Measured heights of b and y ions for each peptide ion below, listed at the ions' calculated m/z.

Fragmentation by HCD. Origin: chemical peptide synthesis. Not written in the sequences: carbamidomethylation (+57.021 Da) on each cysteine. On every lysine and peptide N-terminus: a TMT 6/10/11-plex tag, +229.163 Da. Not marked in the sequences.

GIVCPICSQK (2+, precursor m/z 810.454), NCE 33
1244.63;16 [b9]
1220.63;32 [y8]
1121.56;64 [y7]
1029.54;13 [b7]
961.53;96 [y6]
869.51;29 [b6]
864.48;19 [y5]
751.40;55 [y4]
659.37;89 [b4]
591.37;28 [y3]
504.33;25 [y2]
499.34;79 [b3]
400.28;92 [b2]
376.28;100 [y1]
287.19;27 [b1]

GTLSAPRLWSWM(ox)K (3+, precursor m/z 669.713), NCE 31
796.42;33 [y4]
659.39;100 [b5]
456.78;67 [b7(2+)]
376.28;67 [y1]

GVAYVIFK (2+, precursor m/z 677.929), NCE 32
1068.67;16 [y7]
979.58;29 [b7]
969.60;65 [y6]
898.56;55 [y5]
832.51;75 [b6]
735.50;54 [y4]
719.43;100 [b5]
636.43;84 [y3]
620.36;81 [b4]
523.34;76 [y2]
457.30;62 [b3]
386.26;69 [b2]
376.28;60 [y1]
287.19;30 [b1]

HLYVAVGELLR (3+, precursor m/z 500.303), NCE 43
856.53;8 [y8]
813.48;4 [b5]
757.46;28 [y7]
742.44;9 [b4]
686.42;19 [y6]
643.38;42 [b3]
587.35;49 [y5]
530.33;6 [y4]
480.31;94 [b2]
401.29;15 [y3]
371.73;5 [b4(2+)]
367.23;100 [b1]
322.19;14 [b3(2+)]
288.20;6 [y2]
240.66;6 [b2(2+)]
184.12;4 [b1(2+)]
175.12;28 [y1]

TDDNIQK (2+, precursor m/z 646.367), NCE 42
916.46;25 [b6]
846.49;25 [y5]
788.40;42 [b5]
731.46;28 [y4]
675.31;55 [b4]
561.27;98 [b3]
504.33;50 [y2]
446.24;48 [b2]
376.28;100 [y1]

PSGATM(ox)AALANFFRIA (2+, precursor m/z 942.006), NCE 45
1093.62;43 [y10]
1022.58;26 [y9]
951.54;17 [y8]
932.47;26 [b8]
861.43;17 [b7]
838.46;24 [y7]
790.40;24 [b6]
767.42;22 [y6]
653.38;30 [y5]
643.36;87 [b5]
547.31;7 [y10(2+)]
542.31;96 [b4]
506.31;41 [y4]
471.28;100 [b3]
414.26;89 [b2]
359.24;37 [y3]
327.22;7 [b1]
203.14;15 [y2]

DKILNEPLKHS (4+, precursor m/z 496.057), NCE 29
810.50;4 [y5]
713.45;2 [y4]
691.43;5 [b8(2+)]
634.88;4 [b7(2+)]
600.37;11 [y3]
586.36;80 [b6(2+)]
580.37;100 [b9(3+)]
546.34;3 [y10(3+)]
527.30;2 [y7(2+)]
521.84;23 [b5(2+)]
464.82;11 [b4(2+)]
408.27;8 [b3(2+)]
405.76;39 [y5(2+)]
351.73;2 [b2(2+)]
345.20;9 [b1]
300.69;5 [y3(2+)]
243.11;20 [y2]
106.05;1 [y1]

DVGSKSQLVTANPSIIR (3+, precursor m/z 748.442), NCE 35
1473.87;3 [b10]
1372.82;4 [b9]
1298.74;26 [y12]
1211.71;16 [y11]
1083.65;35 [y10]
1035.10;32 [b16(2+)]
1032.61;3 [b6]
978.56;9 [b15(2+)]
970.57;58 [y9]
950.06;58 [y16(2+)]
922.02;16 [b14(2+)]
900.53;37 [y15(2+)]
878.50;5 [b13(2+)]
872.02;10 [y14(2+)]
871.50;75 [y8]
829.98;95 [b12(2+)]
828.50;9 [y13(2+)]
772.96;39 [b11(2+)]
770.45;30 [y7]
737.44;42 [b10(2+)]
699.41;19 [y6]
686.91;75 [b9(2+)]
637.38;100 [b8(2+)]
588.32;6 [b4]
585.37;38 [y5]
580.84;96 [b7(2+)]
516.81;18 [b6(2+)]
501.29;8 [b3]
488.32;4 [y4]
473.29;24 [b5(2+)]
444.27;18 [b2]
345.20;50 [b1]
288.20;7 [y2]
175.12;61 [y1]

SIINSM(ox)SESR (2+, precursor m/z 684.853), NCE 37
1194.59;4 [b9]
1107.56;6 [b8]
1052.50;3 [y9]
978.51;2 [b7]
939.42;5 [y8]
891.48;4 [b6]
826.34;5 [y7]
744.45;27 [b5]
712.29;2 [y6]
657.41;36 [b4]
543.37;45 [b3]
478.23;13 [y4]
430.29;47 [b2]
391.19;13 [y3]
317.20;46 [b1]
262.15;100 [y2]
175.12;41 [y1]

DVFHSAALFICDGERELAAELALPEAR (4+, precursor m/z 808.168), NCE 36
1379.71;1 [b23(2+)]
1323.17;2 [b22(2+)]
1287.65;2 [b21(2+)]
1282.70;2 [y12]
1251.64;16 [y23(2+)]
1231.10;10 [b20(2+)]
1208.12;15 [y22(2+)]
1172.60;23 [y21(2+)]
1166.58;4 [b19(2+)]
1153.66;3 [y11]
1137.08;28 [y20(2+)]
1131.06;5 [b18(2+)]
1095.55;3 [b17(2+)]
1080.54;51 [y19(2+)]
1070.58;4 [b8]
1040.57;5 [y10]
1039.00;4 [b16(2+)]
1007.01;36 [y18(2+)]
969.54;6 [y9]
957.50;5 [b7]
950.47;34 [y17(2+)]
898.50;6 [y8]
886.46;2 [b6]
880.45;1 [y24(3+)]
870.45;7 [y16(2+)]
821.07;1 [b20(3+)]
815.42;3 [b5]
812.94;40 [y15(2+)]
803.40;1 [b12(2+)]
778.06;1 [b19(3+)]
769.46;12 [y7]
754.38;4 [b18(3+)]
730.70;3 [b17(3+)]
728.39;7 [b4]
719.90;4 [y13(2+)]
693.01;6 [b16(3+)]
665.87;3 [b10(2+)]
656.37;19 [y6]
609.33;12 [b9(2+)]
591.33;38 [b3]
585.34;12 [y5]
535.80;29 [b8(2+)]
479.25;100 [b7(2+)]
472.25;27 [y4]
443.73;43 [b6(2+)]
408.22;41 [b5(2+)]
375.20;1 [y3]
364.70;28 [b4(2+)]
345.20;4 [b1]
246.16;19 [y2]
236.63;3 [y4(2+)]
175.12;6 [y1]

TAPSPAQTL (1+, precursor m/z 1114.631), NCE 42
882.49;1 [b7]
754.43;3 [b6]
586.34;16 [b4]
529.30;4 [y5]
499.31;7 [b3]
402.26;66 [b2]
361.21;1 [y3]
331.22;100 [b1]
233.15;3 [y2]
132.10;5 [y1]